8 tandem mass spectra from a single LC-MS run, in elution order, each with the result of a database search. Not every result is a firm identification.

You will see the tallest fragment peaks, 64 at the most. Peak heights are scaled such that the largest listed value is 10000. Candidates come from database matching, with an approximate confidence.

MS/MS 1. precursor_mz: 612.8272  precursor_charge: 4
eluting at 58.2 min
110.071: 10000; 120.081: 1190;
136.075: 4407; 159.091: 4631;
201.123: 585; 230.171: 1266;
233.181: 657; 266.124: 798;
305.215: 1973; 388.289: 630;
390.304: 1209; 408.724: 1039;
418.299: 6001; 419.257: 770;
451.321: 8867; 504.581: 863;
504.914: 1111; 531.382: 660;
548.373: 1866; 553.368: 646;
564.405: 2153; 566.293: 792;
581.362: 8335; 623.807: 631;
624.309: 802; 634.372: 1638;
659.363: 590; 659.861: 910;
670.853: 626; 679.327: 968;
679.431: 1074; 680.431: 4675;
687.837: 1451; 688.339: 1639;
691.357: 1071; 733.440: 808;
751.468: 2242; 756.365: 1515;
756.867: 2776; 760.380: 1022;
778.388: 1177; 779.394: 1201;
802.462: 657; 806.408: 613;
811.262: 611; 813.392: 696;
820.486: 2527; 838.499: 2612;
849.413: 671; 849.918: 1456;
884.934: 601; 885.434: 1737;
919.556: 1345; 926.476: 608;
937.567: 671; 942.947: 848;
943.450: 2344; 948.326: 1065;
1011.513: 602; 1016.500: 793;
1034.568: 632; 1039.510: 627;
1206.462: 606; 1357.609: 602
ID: (tmtpro)-IYVASVHQDLSDDDIK(tmtpro) + a sodium ion in place of a proton (+21.982 Da) (site open)
Confidence: 0.90
Interpreted peaks:
110.071: 10000 = imm H; 120.081: 1190 = ?;
136.075: 4407 = imm Y; 159.091: 4631 = ?;
201.123: 585 = LS internal; 230.171: 1266 = ?;
233.181: 657 = ?; 266.124: 798 = HQ internal;
305.215: 1973 = tag ion; 388.289: 630 = ?;
390.304: 1209 = a1; 408.724: 1039 = y4 2+;
418.299: 6001 = b1; 419.257: 770 = ?;
451.321: 8867 = y1; 504.581: 863 = y10 3+;
504.914: 1111 = y10 3+ isotope; 531.382: 660 = ?;
548.373: 1866 = ?; 553.368: 646 = a2;
564.405: 2153 = y2; 566.293: 792 = y7 2+;
581.362: 8335 = b2; 623.807: 631 = y8 2+;
624.309: 802 = y8 2+ isotope; 634.372: 1638 = ?;
659.363: 590 = b9 2+; 659.861: 910 = b9 2+ isotope;
670.853: 626 = ?; 679.327: 968 = y9-NH3 2+;
679.431: 1074 = y3; 680.431: 4675 = b3;
687.837: 1451 = y9 2+; 688.339: 1639 = y9 2+ isotope;
691.357: 1071 = ?; 733.440: 808 = ?;
751.468: 2242 = b4; 756.365: 1515 = y10 2+;
756.867: 2776 = ?; 760.380: 1022 = ?;
778.388: 1177 = ?; 779.394: 1201 = ?;
802.462: 657 = ?; 806.408: 613 = ?;
811.262: 611 = ?; 813.392: 696 = ?;
820.486: 2527 = b5-H2O; 838.499: 2612 = b5;
849.413: 671 = y12 2+; 849.918: 1456 = ?;
884.934: 601 = y13 2+; 885.434: 1737 = b13 2+;
919.556: 1345 = b6-H2O; 926.476: 608 = ?;
937.567: 671 = b6; 942.947: 848 = b14 2+;
943.450: 2344 = ?; 948.326: 1065 = ?;
1011.513: 602 = ?; 1016.500: 793 = ?;
1034.568: 632 = ?; 1039.510: 627 = ?;
1206.462: 606 = ?; 1357.609: 602 = ?

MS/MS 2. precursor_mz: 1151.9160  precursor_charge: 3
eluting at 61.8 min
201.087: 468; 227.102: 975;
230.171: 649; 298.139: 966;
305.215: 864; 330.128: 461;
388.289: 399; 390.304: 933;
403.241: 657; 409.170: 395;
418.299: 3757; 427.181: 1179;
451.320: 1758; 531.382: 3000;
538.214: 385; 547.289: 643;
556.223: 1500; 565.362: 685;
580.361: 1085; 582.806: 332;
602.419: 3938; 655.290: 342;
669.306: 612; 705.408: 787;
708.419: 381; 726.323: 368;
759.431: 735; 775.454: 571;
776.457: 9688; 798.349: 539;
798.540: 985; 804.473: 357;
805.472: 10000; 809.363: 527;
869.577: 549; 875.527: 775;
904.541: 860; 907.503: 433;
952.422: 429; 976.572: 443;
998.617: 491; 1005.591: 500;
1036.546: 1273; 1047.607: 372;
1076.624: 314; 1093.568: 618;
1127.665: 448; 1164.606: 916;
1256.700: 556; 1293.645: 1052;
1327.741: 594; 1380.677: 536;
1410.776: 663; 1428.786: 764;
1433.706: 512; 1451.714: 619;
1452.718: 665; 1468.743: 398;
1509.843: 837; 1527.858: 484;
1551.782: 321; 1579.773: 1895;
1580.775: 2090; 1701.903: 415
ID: (tmtpro)-IGTETTEGAESAQPEAEELEATVPQEK(tmtpro) selected as M+1
Confidence: 0.95
Interpreted peaks:
201.087: 468 = AE internal; 227.102: 975 = PE internal;
230.171: 649 = ?; 298.139: 966 = PEA internal;
305.215: 864 = tag ion; 330.128: 461 = EAE internal;
388.289: 399 = ?; 390.304: 933 = a1;
403.241: 657 = y4 2+; 409.170: 395 = ?;
418.299: 3757 = b1; 427.181: 1179 = PEAE internal;
451.320: 1758 = y1; 531.382: 3000 = ?;
538.214: 385 = ?; 547.289: 643 = ?;
556.223: 1500 = PEAEE internal; 565.362: 685 = ?;
580.361: 1085 = y2; 582.806: 332 = ?;
602.419: 3938 = ?; 655.290: 342 = ?;
669.306: 612 = PEAEEL internal; 705.408: 787 = b4;
708.419: 381 = y3; 726.323: 368 = ?;
759.431: 735 = ?; 775.454: 571 = ?;
776.457: 9688 = ?; 798.349: 539 = ?;
798.540: 985 = ?; 804.473: 357 = ?;
805.472: 10000 = y4; 809.363: 527 = ?;
869.577: 549 = ?; 875.527: 775 = ?;
904.541: 860 = y5; 907.503: 433 = b6;
952.422: 429 = ?; 976.572: 443 = ?;
998.617: 491 = ?; 1005.591: 500 = y6;
1036.546: 1273 = b7; 1047.607: 372 = ?;
1076.624: 314 = y7; 1093.568: 618 = b8;
1127.665: 448 = ?; 1164.606: 916 = b9;
1256.700: 556 = ?; 1293.645: 1052 = b10;
1327.741: 594 = ?; 1380.677: 536 = b11;
1410.776: 663 = ?; 1428.786: 764 = ?;
1433.706: 512 = b12-H2O; 1451.714: 619 = b12;
1452.718: 665 = b12 isotope; 1468.743: 398 = ?;
1509.843: 837 = ?; 1527.858: 484 = ?;
1551.782: 321 = a13; 1579.773: 1895 = b13;
1580.775: 2090 = b13 isotope; 1701.903: 415 = ?

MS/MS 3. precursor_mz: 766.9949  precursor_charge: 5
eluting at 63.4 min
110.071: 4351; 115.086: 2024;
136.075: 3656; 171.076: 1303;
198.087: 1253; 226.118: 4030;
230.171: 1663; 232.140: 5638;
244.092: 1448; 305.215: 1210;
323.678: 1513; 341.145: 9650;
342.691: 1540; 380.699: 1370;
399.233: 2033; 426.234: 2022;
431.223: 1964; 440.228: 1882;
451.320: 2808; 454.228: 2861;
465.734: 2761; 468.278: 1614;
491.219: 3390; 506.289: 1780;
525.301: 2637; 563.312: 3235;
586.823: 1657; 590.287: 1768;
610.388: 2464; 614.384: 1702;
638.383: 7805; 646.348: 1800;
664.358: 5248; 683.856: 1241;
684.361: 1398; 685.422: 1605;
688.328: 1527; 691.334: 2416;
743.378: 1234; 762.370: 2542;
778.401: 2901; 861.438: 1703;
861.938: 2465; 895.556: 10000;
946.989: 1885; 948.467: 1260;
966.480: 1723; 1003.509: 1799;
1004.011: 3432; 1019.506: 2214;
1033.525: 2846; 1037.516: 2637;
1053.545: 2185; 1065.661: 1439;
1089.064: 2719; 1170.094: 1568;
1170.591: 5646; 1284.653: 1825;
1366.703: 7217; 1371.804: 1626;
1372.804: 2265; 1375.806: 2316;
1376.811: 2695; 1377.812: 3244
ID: (tmtpro)-SNGTNTSAPQDIYAVNGIAFHPVHGTLATVGSDGR selected as M+2
Confidence: 0.80
Alternatives: (tmtpro)-SNGTNTSAPQDIYAVN(deam)GIAFHPVHGTLATVGSDGR selected as M+1 - 0.15
Interpreted peaks for the first candidate:
110.071: 4351 = imm H; 115.086: 2024 = ?;
136.075: 3656 = imm Y; 171.076: 1303 = ?;
198.087: 1253 = ?; 226.118: 4030 = PQ internal;
230.171: 1663 = ?; 232.140: 5638 = y2;
244.092: 1448 = QD internal; 305.215: 1210 = tag ion;
323.678: 1513 = ?; 341.145: 9650 = PQD internal;
342.691: 1540 = ?; 380.699: 1370 = ?;
399.233: 2033 = ?; 426.234: 2022 = ?;
431.223: 1964 = ?; 440.228: 1882 = ?;
451.320: 2808 = ?; 454.228: 2861 = PQDI internal;
465.734: 2761 = ?; 468.278: 1614 = ?;
491.219: 3390 = y5; 506.289: 1780 = b2;
525.301: 2637 = ?; 563.312: 3235 = b3;
586.823: 1657 = ?; 590.287: 1768 = y6;
610.388: 2464 = ?; 614.384: 1702 = ?;
638.383: 7805 = ?; 646.348: 1800 = b4-H2O;
664.358: 5248 = b4; 683.856: 1241 = y14 2+;
684.361: 1398 = y14 2+ isotope; 685.422: 1605 = ?;
688.328: 1527 = PQDIYA internal; 691.334: 2416 = y7;
743.378: 1234 = y15-H2O 2+; 762.370: 2542 = y8;
778.401: 2901 = b5; 861.438: 1703 = y17 2+;
861.938: 2465 = y17 2+ isotope; 895.556: 10000 = ?;
946.989: 1885 = ?; 948.467: 1260 = b7-H2O;
966.480: 1723 = b7; 1003.509: 1799 = y20 2+;
1004.011: 3432 = y20 2+ isotope; 1019.506: 2214 = b8-H2O;
1033.525: 2846 = y11; 1037.516: 2637 = b8;
1053.545: 2185 = ?; 1065.661: 1439 = ?;
1089.064: 2719 = ?; 1170.094: 1568 = y23 2+;
1170.591: 5646 = y12; 1284.653: 1825 = ?;
1366.703: 7217 = y14; 1371.804: 1626 = ?;
1372.804: 2265 = ?; 1375.806: 2316 = ?;
1376.811: 2695 = ?; 1377.812: 3244 = ?

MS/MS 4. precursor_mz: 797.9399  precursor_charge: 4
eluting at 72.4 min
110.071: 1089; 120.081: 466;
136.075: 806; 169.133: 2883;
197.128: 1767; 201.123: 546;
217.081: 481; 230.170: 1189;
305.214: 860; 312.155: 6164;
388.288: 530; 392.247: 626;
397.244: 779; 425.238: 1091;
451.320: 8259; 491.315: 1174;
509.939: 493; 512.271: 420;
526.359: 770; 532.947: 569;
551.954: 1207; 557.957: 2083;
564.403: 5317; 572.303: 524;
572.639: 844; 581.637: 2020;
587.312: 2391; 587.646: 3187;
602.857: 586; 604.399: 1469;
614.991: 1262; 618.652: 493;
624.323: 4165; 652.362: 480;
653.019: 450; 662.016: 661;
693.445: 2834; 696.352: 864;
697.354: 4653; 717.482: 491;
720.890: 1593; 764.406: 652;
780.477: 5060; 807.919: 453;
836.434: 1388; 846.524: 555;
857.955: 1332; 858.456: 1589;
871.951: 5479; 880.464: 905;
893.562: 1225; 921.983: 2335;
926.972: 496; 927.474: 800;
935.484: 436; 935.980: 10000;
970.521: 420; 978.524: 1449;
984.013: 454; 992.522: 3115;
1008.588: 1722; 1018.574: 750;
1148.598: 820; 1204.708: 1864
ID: (tmtpro)-SVILEGDREHSSGAQIPVDLSELK(tmtpro) selected as M+1
Confidence: 0.99
Interpreted peaks:
110.071: 1089 = imm H; 120.081: 466 = ?;
136.075: 806 = ?; 169.133: 2883 = PV-CO internal;
197.128: 1767 = PV internal; 201.123: 546 = LS internal;
217.081: 481 = SE internal; 230.170: 1189 = ?;
305.214: 860 = tag ion; 312.155: 6164 = PVD internal;
388.288: 530 = ?; 392.247: 626 = b1;
397.244: 779 = ?; 425.238: 1091 = IPVD internal;
451.320: 8259 = y1; 491.315: 1174 = b2;
509.939: 493 = b11 3+; 512.271: 420 = PVDLS internal;
526.359: 770 = ?; 532.947: 569 = ?;
551.954: 1207 = ?; 557.957: 2083 = b13 3+;
564.403: 5317 = y2; 572.303: 524 = ?;
572.639: 844 = ?; 581.637: 2020 = b14 3+;
587.312: 2391 = ?; 587.646: 3187 = ?;
602.857: 586 = y8 2+; 604.399: 1469 = b3;
614.991: 1262 = ?; 618.652: 493 = ?;
624.323: 4165 = b15 3+; 652.362: 480 = b9 2+;
653.019: 450 = ?; 662.016: 661 = b16 3+;
693.445: 2834 = y3; 696.352: 864 = ?;
697.354: 4653 = ?; 717.482: 491 = b4;
720.890: 1593 = b10 2+; 764.406: 652 = b11 2+;
780.477: 5060 = y4; 807.919: 453 = b12 2+;
836.434: 1388 = b13 2+; 846.524: 555 = b5;
857.955: 1332 = ?; 858.456: 1589 = ?;
871.951: 5479 = b14 2+; 880.464: 905 = ?;
893.562: 1225 = y5; 921.983: 2335 = ?;
926.972: 496 = b15-H2O 2+; 927.474: 800 = b15-NH3 2+;
935.484: 436 = ?; 935.980: 10000 = b15 2+;
970.521: 420 = ?; 978.524: 1449 = ?;
984.013: 454 = b16-NH3 2+; 992.522: 3115 = b16 2+;
1008.588: 1722 = y6; 1018.574: 750 = b7;
1148.598: 820 = ?; 1204.708: 1864 = y8

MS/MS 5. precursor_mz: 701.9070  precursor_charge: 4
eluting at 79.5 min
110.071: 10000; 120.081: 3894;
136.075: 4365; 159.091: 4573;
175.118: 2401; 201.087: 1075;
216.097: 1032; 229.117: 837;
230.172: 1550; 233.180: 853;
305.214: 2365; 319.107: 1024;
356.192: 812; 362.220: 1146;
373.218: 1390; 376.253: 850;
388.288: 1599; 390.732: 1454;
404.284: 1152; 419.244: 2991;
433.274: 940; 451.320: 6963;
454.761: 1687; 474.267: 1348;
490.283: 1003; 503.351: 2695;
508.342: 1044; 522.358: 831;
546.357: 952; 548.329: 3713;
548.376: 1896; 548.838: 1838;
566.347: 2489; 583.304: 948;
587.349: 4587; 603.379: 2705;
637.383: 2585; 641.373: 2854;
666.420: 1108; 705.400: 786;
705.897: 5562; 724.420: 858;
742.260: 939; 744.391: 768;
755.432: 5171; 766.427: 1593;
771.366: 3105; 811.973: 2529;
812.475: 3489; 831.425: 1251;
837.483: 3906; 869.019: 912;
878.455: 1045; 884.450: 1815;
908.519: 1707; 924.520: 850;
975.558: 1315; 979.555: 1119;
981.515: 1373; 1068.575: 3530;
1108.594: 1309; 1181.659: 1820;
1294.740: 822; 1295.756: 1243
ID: (tmtpro)-ATEGK(tmtpro)WEVLIGSSHILTPTR selected as M+1
Confidence: 0.99
Interpreted peaks:
110.071: 10000 = imm H; 120.081: 3894 = ?;
136.075: 4365 = ?; 159.091: 4573 = imm W;
175.118: 2401 = y1; 201.087: 1075 = ?;
216.097: 1032 = ?; 229.117: 837 = EV internal;
230.172: 1550 = ?; 233.180: 853 = ?;
305.214: 2365 = tag ion; 319.107: 1024 = ?;
356.192: 812 = y3-NH3; 362.220: 1146 = ?;
373.218: 1390 = y3; 376.253: 850 = b1;
388.288: 1599 = ?; 390.732: 1454 = ?;
404.284: 1152 = ?; 419.244: 2991 = y7 2+;
433.274: 940 = ?; 451.320: 6963 = ?;
454.761: 1687 = ?; 474.267: 1348 = y4;
490.283: 1003 = ?; 503.351: 2695 = ?;
508.342: 1044 = ?; 522.358: 831 = ?;
546.357: 952 = ?; 548.329: 3713 = b5 2+;
548.376: 1896 = ?; 548.838: 1838 = ?;
566.347: 2489 = ?; 583.304: 948 = ?;
587.349: 4587 = y5; 603.379: 2705 = ?;
637.383: 2585 = ?; 641.373: 2854 = b6 2+;
666.420: 1108 = ?; 705.400: 786 = ?;
705.897: 5562 = b7 2+; 724.420: 858 = ?;
742.260: 939 = ?; 744.391: 768 = ?;
755.432: 5171 = b8 2+; 766.427: 1593 = ?;
771.366: 3105 = ?; 811.973: 2529 = b9 2+;
812.475: 3489 = b9 2+ isotope; 831.425: 1251 = ?;
837.483: 3906 = y7; 869.019: 912 = ?;
878.455: 1045 = ?; 884.450: 1815 = ?;
908.519: 1707 = ?; 924.520: 850 = y8;
975.558: 1315 = b13-NH3 2+; 979.555: 1119 = ?;
981.515: 1373 = ?; 1068.575: 3530 = y10;
1108.594: 1309 = ?; 1181.659: 1820 = y11;
1294.740: 822 = y12; 1295.756: 1243 = ?

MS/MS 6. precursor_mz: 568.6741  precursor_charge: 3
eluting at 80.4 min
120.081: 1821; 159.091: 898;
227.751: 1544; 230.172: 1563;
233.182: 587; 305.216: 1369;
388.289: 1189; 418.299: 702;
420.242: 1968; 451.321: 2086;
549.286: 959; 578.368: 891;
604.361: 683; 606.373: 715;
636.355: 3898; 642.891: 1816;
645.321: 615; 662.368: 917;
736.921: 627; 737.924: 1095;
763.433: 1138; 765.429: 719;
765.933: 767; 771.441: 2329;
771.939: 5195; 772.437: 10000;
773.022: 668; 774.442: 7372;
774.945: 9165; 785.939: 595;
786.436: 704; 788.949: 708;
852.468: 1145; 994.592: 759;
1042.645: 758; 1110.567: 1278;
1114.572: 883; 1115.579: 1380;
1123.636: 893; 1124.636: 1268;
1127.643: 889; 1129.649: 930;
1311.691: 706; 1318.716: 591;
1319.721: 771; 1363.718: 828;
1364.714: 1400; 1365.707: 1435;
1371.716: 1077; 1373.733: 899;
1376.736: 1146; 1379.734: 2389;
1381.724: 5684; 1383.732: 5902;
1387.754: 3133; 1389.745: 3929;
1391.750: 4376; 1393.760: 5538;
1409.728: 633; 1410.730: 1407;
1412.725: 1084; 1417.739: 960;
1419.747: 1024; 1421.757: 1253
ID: no reliable match

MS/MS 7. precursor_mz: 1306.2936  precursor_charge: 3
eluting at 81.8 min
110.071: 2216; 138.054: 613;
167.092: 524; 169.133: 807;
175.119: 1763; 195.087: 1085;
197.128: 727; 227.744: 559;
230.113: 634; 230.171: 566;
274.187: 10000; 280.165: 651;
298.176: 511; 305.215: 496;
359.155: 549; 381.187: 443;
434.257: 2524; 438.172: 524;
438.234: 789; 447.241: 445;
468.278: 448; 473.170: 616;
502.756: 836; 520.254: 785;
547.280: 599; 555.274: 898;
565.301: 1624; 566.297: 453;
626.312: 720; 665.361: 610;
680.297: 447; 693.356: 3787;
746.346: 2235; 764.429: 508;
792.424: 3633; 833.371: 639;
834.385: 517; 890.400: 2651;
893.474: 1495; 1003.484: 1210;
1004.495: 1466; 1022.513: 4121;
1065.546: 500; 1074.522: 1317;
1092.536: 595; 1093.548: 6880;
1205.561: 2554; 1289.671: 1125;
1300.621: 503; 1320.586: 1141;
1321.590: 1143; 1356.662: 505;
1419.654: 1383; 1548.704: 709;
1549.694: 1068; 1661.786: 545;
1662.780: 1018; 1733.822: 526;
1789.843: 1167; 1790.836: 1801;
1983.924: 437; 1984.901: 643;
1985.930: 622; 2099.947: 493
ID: (tmtpro)-EMQVTEAPVTQEAVN(deam)GHGALEVDMALGSPEMDVR selected as M+1
Confidence: 0.85
Interpreted peaks:
110.071: 2216 = imm H; 138.054: 613 = ?;
167.092: 524 = GH-CO internal; 169.133: 807 = PV-CO internal;
175.119: 1763 = y1; 195.087: 1085 = GH internal;
197.128: 727 = PV internal; 227.744: 559 = ?;
230.113: 634 = TQ internal; 230.171: 566 = ?;
274.187: 10000 = y2; 280.165: 651 = PVT-H2O internal;
298.176: 511 = PVT internal; 305.215: 496 = tag ion;
359.155: 549 = TQE internal; 381.187: 443 = ?;
434.257: 2524 = b1; 438.172: 524 = ?;
438.234: 789 = ?; 447.241: 445 = ?;
468.278: 448 = ?; 473.170: 616 = PEMD internal;
502.756: 836 = ?; 520.254: 785 = y4;
547.280: 599 = b2-H2O; 555.274: 898 = PVTQE internal;
565.301: 1624 = b2; 566.297: 453 = ?;
626.312: 720 = PVTQEA internal; 665.361: 610 = a3;
680.297: 447 = ?; 693.356: 3787 = b3;
746.346: 2235 = y6; 764.429: 508 = a4;
792.424: 3633 = b4; 833.371: 639 = y7;
834.385: 517 = ?; 890.400: 2651 = y8;
893.474: 1495 = b5; 1003.484: 1210 = y9;
1004.495: 1466 = b6-H2O; 1022.513: 4121 = b6;
1065.546: 500 = ?; 1074.522: 1317 = y10;
1092.536: 595 = b18 2+; 1093.548: 6880 = b7;
1205.561: 2554 = y11; 1289.671: 1125 = b9;
1300.621: 503 = ?; 1320.586: 1141 = y12;
1321.590: 1143 = y12 isotope; 1356.662: 505 = ?;
1419.654: 1383 = y13; 1548.704: 709 = y14;
1549.694: 1068 = ?; 1661.786: 545 = y15;
1662.780: 1018 = y15 isotope; 1733.822: 526 = ?;
1789.843: 1167 = y17; 1790.836: 1801 = y17 isotope;
1983.924: 437 = y19; 1984.901: 643 = ?;
1985.930: 622 = ?; 2099.947: 493 = ?

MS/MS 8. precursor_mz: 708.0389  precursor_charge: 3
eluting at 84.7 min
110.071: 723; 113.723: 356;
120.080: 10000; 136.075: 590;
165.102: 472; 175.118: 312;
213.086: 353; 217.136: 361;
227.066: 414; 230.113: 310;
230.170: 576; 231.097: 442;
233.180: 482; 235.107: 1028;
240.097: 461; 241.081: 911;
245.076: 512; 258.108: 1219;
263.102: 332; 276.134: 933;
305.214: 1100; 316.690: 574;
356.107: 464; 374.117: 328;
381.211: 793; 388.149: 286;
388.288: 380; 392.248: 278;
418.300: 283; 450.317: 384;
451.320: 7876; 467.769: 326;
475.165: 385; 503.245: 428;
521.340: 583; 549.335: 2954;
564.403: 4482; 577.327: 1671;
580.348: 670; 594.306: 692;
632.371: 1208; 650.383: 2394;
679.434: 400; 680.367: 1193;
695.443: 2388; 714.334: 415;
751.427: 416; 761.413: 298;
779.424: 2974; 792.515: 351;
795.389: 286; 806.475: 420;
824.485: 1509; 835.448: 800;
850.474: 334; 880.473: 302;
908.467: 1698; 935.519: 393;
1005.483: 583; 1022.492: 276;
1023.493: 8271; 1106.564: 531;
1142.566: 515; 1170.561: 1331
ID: (tmtpro)-PFTEEDFQEMIK(tmtpro)
Confidence: 0.99
Interpreted peaks:
110.071: 723 = ?; 113.723: 356 = ?;
120.080: 10000 = imm F; 136.075: 590 = ?;
165.102: 472 = ?; 175.118: 312 = ?;
213.086: 353 = TE-H2O internal; 217.136: 361 = ?;
227.066: 414 = ED-H2O internal; 230.113: 310 = QE-CO internal;
230.170: 576 = ?; 231.097: 442 = TE internal;
233.180: 482 = ?; 235.107: 1028 = DF-CO internal;
240.097: 461 = QE-H2O internal; 241.081: 911 = ?;
245.076: 512 = ED internal; 258.108: 1219 = QE internal;
263.102: 332 = DF internal; 276.134: 933 = FQ internal;
305.214: 1100 = tag ion; 316.690: 574 = ?;
356.107: 464 = EED-H2O internal; 374.117: 328 = EED internal;
381.211: 793 = ?; 388.149: 286 = ?;
388.288: 380 = ?; 392.248: 278 = ?;
418.300: 283 = ?; 450.317: 384 = ?;
451.320: 7876 = y1; 467.769: 326 = y5-H2O 2+;
475.165: 385 = TEED internal; 503.245: 428 = ?;
521.340: 583 = a2; 549.335: 2954 = b2;
564.403: 4482 = y2; 577.327: 1671 = ?;
580.348: 670 = ?; 594.306: 692 = ?;
632.371: 1208 = b3-H2O; 650.383: 2394 = b3;
679.434: 400 = ?; 680.367: 1193 = ?;
695.443: 2388 = y3; 714.334: 415 = ?;
751.427: 416 = a4; 761.413: 298 = b4-H2O;
779.424: 2974 = b4; 792.515: 351 = ?;
795.389: 286 = ?; 806.475: 420 = y4-H2O;
824.485: 1509 = y4; 835.448: 800 = ?;
850.474: 334 = ?; 880.473: 302 = a5;
908.467: 1698 = b5; 935.519: 393 = y5-NH3;
1005.483: 583 = b6-H2O; 1022.492: 276 = ?;
1023.493: 8271 = b6; 1106.564: 531 = ?;
1142.566: 515 = a7; 1170.561: 1331 = b7

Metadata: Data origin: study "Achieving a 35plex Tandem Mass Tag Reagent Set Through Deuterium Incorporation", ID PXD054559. The origin of the sample is Homo sapiens. The study extends TMTpro isobaric tagging to a 35-plex set by adding deuterium-containing reporter variants, normalising non-deuterated and deuterated channels as separate sub-plexes joined by a bridge channel. The approach was applied to compare protein expression between human cell lines and to a cysteine chemoproteomics experiment for compounds binding Pin1 cysteine-113. The sample: material: cells. Digested with trypsin. The method of fragmentation was HCD.